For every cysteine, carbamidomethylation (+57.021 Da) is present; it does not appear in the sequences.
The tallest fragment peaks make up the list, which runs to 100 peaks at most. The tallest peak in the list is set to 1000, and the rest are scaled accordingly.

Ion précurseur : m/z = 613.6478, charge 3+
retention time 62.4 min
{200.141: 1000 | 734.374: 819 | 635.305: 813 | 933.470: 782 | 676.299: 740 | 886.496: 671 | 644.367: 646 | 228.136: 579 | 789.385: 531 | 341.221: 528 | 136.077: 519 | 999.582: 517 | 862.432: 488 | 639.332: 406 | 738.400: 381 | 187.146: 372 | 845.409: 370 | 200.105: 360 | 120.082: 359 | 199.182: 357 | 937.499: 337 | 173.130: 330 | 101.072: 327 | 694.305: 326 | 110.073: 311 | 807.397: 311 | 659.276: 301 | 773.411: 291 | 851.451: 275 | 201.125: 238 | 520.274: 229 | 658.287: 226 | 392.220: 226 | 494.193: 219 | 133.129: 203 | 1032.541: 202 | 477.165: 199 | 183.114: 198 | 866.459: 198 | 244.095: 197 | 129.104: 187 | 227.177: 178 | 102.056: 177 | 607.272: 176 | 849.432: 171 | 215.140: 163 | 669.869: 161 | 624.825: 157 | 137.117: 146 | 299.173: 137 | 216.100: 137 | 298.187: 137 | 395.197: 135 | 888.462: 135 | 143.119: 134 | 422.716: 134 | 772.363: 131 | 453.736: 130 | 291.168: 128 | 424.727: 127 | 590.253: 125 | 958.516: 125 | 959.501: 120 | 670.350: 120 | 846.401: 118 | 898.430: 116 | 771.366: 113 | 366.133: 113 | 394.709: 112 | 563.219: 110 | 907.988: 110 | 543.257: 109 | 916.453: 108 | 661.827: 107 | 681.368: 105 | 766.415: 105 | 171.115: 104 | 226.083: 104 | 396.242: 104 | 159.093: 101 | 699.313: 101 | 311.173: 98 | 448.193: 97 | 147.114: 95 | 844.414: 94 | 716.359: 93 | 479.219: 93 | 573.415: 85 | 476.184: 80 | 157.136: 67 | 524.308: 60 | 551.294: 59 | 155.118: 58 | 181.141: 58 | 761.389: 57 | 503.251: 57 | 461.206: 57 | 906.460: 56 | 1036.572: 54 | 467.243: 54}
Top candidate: QSYDISIVAQVDQTGSK
Confidence: high
Could also be: none in contention
Mods: none; Molecular formula: C78H127N21O30; Calculated mass: 1837.9058 Da; Error: +8.6 ppm; Share of listed intensity explained: 40%; Bonds covered: 13 of 16; Protein: Histone-arginine methyltransferase CARM1 (CARM1, Q86X55); Position in protein: 446-462; Observed mass: 1837.922 Da; Residues whose order the peaks leave open: Q1-S2, Y3-D4, G15-S16
Annotation:
a1	101.072
y1-H2O	129.104
Imm-Y	136.077
y1	147.114
b2	216.100
y3	291.168
int VAQ	299.173
int SYD	366.133
y4	392.220
y8-H2O^2	422.716
y9^2	467.243
b4-H2O	476.184
b4-NH3	477.165
int SYDI	479.219
b4	494.193
y5-NH3	503.251
y5	520.274
b5-NH3	590.253
b5	607.272
y6	635.305
b6-H2O	676.299
b6	694.305
y7-H2O	716.359
y7	734.374
b7-H2O	789.385
b7	807.397
y8-H2O	844.414
y8-NH3	845.409
y8	862.432
b8-H2O	888.462
b8	906.460
y9-NH3	916.453
y9	933.470
b9-H2O	959.501
y10	1032.541

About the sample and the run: Sample from Homo sapiens. Experimental condition: extract: whole proteome; method: triplex SILAC (light/medium/heavy), basic reversed-phase fractionation, Q Exactive; silac mix: light lenalidomide 1 uM, medium lenalidomide 10 uM, heavy DMSO; fraction: 02. Enzyme: trypsin. These are HCD spectra.